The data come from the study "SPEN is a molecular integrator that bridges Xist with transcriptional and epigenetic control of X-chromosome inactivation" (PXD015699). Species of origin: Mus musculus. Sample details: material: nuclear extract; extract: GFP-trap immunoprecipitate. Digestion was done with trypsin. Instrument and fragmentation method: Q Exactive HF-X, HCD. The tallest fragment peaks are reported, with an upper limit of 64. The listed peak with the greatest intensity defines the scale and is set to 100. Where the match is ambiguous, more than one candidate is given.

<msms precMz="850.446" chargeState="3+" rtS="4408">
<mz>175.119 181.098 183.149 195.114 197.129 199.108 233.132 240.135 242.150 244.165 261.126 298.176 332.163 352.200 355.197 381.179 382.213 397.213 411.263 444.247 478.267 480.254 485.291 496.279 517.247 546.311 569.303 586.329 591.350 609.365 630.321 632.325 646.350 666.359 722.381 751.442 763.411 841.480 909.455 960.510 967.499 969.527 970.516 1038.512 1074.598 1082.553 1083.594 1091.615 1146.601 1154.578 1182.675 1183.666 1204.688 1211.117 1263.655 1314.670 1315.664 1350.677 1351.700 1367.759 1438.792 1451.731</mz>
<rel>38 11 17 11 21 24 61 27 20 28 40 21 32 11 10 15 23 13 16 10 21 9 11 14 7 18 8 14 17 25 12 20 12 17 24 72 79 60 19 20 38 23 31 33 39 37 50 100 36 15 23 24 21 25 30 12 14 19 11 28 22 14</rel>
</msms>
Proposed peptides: {"KEESGVLEILTSPKESTFAAWAR": "90%"}
PTMs: none; Chemical formula: C114H181N29O37; Intensity explained: 22%; Protein match: Developmental pluripotency-associated protein 2 (Dppa2, Q9CWH0); Residues: 160-182; Measured neutral mass: 2548.316 Da
Peak identities:
175.119 → y1
240.135 → b2-H2O
355.197 → PKE internal
630.321 → b6
632.325 → y11²⁺
909.455 → y8
960.510 → y17²⁺
967.499 → b9-H2O
1038.512 → y9
1146.601 → y21²⁺
1211.117 → y22²⁺
1263.655 → y11
1350.677 → y12
1451.731 → y13